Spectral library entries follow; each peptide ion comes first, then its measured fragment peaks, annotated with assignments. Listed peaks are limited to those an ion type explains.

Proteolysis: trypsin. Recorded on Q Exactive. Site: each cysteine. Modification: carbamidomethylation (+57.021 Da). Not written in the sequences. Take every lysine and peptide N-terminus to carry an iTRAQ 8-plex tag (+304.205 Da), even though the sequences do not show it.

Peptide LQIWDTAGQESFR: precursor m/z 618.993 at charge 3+
101.071 26 imm. Q
129.066 4 int(AG)
158.092 5 y1-NH3
159.091 95 imm. W
175.119 21 y1
186.087 9 int(GQ)
199.070 4 int(DT-H2O)
217.081 4 int(DT)
302.114 3 int(WD)
305.158 4 y2-NH3
305.208 11 cleaved tag
322.188 7 y2
385.147 3 int(WDT-H2O)
403.159 3 int(WDT)
409.218 14 y3
418.293 62 b1
518.359 10 a2
538.261 14 y4
546.351 100 b2
631.437 3 a3
649.295 3 y5-NH3
659.433 52 b3
666.316 3 y5
706.315 3 y6-NH3
723.338 46 y6
794.374 23 y7
845.505 3 b4
895.426 28 y8
960.535 8 b5
992.426 5 y9-H2O
1010.452 26 y9
1196.523 9 y10
Probability: 99%

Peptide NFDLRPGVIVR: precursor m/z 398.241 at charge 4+
112.087 18 imm. R-NH3
158.092 12 y1-NH3
175.119 95 y1
254.149 14 int(PGV)
257.161 16 y2-NH3
274.187 33 y2
387.270 27 y3
419.250 58 b1
455.302 100 y8++
512.815 36 y9++
543.359 10 y5
544.292 10 b7-NH3++
640.412 70 y6
664.317 11 b3-NH3
Probability: 99%

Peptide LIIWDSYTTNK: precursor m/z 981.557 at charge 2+
136.076 12 imm. Y
159.092 3 imm. W
305.208 26 cleaved tag
390.297 14 a1
418.294 100 b1
451.317 16 y1
503.384 10 a2
531.379 52 b2
565.360 8 y2
616.467 3 a3
644.463 29 b3
666.407 11 y3
767.449 9 y4
830.537 6 b4
930.506 2 y5
945.573 12 b5
1017.548 11 y6
1032.596 2 b6
1132.566 3 y7
1133.566 3 y7 iso1
1318.647 6 y8
1319.641 7 y8 iso1
1431.727 6 y9
1544.797 3 y10
Probability: 99%

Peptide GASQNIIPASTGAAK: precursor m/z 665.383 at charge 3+
141.102 29 int(PA-CO)
169.097 23 int(PA)
216.098 3 int(SQ)
238.118 10 int(PAS-H2O)
256.129 16 int(PAS)
305.208 5 cleaved tag
362.229 4 b1
405.267 3 a2
433.266 34 b2
451.312 27 y1
502.287 3 b3-H2O
503.792 4 y8++
520.298 10 b3
522.347 22 y2
593.388 10 y3
648.360 28 b4
650.416 22 y4
751.459 5 y5
762.399 100 b5
838.486 15 y6
847.486 14 a6
875.484 54 b6
909.520 5 y7
988.563 31 b7
1006.579 39 y8
Probability: 90%